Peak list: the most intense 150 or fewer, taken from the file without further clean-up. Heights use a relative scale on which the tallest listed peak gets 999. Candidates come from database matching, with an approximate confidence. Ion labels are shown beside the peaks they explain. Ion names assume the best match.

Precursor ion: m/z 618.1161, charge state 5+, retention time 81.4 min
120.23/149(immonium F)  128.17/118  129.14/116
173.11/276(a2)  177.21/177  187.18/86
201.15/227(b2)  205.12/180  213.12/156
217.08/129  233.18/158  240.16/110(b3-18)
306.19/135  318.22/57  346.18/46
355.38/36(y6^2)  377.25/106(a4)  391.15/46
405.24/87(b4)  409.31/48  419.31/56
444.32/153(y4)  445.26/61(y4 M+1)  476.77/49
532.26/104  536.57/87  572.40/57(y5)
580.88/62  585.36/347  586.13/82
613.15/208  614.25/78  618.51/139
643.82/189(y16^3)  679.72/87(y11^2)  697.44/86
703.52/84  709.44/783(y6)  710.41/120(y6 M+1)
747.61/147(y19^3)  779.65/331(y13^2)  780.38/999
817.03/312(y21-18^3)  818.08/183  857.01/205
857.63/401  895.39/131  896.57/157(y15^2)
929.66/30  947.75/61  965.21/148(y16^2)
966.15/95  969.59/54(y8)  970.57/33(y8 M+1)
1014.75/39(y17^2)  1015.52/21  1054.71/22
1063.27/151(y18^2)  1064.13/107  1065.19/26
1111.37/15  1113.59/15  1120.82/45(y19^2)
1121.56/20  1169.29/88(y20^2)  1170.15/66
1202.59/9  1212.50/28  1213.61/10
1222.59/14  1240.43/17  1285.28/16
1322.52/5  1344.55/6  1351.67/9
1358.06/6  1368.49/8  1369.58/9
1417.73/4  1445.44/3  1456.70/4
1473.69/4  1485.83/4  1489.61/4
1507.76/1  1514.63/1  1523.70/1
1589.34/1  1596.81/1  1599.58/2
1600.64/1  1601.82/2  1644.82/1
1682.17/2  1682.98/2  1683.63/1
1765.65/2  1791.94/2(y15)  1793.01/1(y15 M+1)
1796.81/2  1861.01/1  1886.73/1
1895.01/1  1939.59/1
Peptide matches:
* VTGFLCEPDPVHFSEAMEKFIHKPSLK - 99%
Elemental formula: C142H216N34O39S2 | Mass error: +1.2 ppm | Explained intensity: 42% | Backbone bonds with an ion: 14 of 26 | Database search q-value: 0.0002 | Protein match: Alpha-1,3/1,6-mannosyltransferase ALG2 (Alg2, Q9DBE8) | Organism: Mus musculus | Stretches of unproven order: V1-T2, G3-F4, L5-E7, F13-S14, E15-A16, M17-K19, F20-I21, P24-K27

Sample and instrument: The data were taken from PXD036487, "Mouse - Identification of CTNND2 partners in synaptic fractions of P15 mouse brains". Origin (species): Mus musculus. Conditions of this sample: strain: Swiss; material: brain synaptic membrane fraction; time: postnatal day 15. The enzyme used for digestion was trypsin. Precursors were fragmented using HCD; instrument: Orbitrap Fusion. Fragments were measured at unit resolution, so match them within 0.5 m/z.